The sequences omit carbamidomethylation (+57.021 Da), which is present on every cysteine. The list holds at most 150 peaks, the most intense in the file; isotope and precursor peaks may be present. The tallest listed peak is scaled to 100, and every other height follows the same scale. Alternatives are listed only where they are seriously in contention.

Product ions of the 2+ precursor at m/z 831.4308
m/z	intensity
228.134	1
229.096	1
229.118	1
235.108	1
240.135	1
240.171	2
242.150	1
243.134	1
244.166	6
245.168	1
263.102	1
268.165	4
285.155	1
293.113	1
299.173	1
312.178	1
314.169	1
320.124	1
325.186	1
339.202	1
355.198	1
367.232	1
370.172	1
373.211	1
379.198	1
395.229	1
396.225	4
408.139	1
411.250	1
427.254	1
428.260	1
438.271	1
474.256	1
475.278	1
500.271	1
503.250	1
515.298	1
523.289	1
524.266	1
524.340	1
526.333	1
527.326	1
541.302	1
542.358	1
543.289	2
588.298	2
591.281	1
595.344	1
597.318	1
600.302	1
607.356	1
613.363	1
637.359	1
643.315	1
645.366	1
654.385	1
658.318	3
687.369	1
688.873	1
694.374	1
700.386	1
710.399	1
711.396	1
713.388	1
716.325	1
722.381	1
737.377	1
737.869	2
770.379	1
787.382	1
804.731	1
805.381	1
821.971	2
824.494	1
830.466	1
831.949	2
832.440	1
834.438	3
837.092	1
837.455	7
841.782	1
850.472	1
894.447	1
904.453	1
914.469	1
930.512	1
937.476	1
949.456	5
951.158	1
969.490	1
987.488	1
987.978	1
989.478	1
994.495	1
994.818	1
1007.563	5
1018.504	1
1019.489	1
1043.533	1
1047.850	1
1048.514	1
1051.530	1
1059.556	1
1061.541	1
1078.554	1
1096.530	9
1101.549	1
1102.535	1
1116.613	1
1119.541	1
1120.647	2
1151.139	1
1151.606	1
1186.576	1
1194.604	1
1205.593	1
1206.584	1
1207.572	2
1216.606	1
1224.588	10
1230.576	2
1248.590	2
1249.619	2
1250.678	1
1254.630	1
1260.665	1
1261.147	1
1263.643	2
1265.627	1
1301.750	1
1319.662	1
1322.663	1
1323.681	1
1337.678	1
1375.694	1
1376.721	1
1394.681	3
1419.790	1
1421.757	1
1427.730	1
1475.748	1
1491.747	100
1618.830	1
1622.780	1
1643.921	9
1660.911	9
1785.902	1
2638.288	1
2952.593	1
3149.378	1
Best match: AVPGIQFDFVNTEPK, probability 99%
PTMs: none; Elemental formula: C77H116N18O23; Error: +0.6 ppm; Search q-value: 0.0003; Source protein: Hyaluronan/mRNA-binding protein domain-containing protein (NEMVEDRAFT_v1g240667, A7RTY8); Location: 330-344; Precursor neutral mass: 1660.847 Da
Matched peaks: 235.11 [FD-CO internal], 240.17 [a3], 242.15 [IQ internal], 244.17 [y2], 245.17 [y2 13C], 263.10 [FD internal], 268.17 [b3], 299.17 [GIQ internal], 325.19 [b4], 355.20 [y3-H2O], 367.23 [VPGI internal], 373.21 [y3], 396.23 [PGIQ internal], 438.27 [b5], 474.26 [y4], 543.29 [PGIQF internal], 588.30 [y5], 658.32 [PGIQFD internal], 687.37 [y6], 737.38 [y13-H2O^2], 737.87 [y13-NH3^2], 834.44 [y7], 949.46 [y8], 1096.53 [y9], 1207.57 [y10-NH3], 1224.59 [y10], 1319.66 [y11-H2O], 1337.68 [y11], 1491.75 [y13]

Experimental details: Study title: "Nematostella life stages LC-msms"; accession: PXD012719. The sample analysed here came from Nematostella vectensis. Cleaved with trypsin. Run on Q Exactive. Fragments with a clear isotope pattern were recalculated as singly charged ions.